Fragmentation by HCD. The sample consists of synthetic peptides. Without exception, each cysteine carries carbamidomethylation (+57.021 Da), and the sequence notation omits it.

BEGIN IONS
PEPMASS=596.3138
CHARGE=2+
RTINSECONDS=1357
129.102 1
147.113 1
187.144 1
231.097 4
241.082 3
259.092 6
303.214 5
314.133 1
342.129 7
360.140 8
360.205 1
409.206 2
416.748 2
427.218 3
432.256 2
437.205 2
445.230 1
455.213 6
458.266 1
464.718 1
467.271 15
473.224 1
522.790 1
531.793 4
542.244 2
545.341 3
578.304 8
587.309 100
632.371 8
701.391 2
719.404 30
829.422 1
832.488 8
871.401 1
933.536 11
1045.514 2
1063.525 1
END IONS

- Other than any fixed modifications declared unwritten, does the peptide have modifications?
  No, nothing to report.

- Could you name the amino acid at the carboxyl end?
  It is lysine (K).

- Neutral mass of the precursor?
  The m/z less the proton mass (1.00728), all multiplied by 2, is 1190.613 Da.

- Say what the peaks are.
  147.113 [y1] | 303.214 [y2] | 432.256 [y3] | 545.341 [y4] | 632.371 [y5] | 719.404 [y6] | 360.205 [y6^2] | 832.488 [y7] | 416.748 [y7^2] | 933.536 [y8] | 467.271 [y8^2] | 531.793 [y9^2] | 259.092 [b2] | 360.140 [b3] | 473.224 [b4] | 1045.514 [b9] | 129.102 [y1-H2O] | 701.391 [y6-H2O] | 458.266 [y8-H2O^2] | 522.790 [y9-H2O^2] | 241.082 [b2-H2O] | 342.129 [b3-H2O] | 455.213 [b4-H2O] | 542.244 [b5-H2O] | 871.401 [b8-H2O] | 231.097 [a2] | 445.230 [a4] | 587.309 [precursor-H2O^2]

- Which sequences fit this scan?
  EETISSLERK
Confidence: 99%
Also possible: -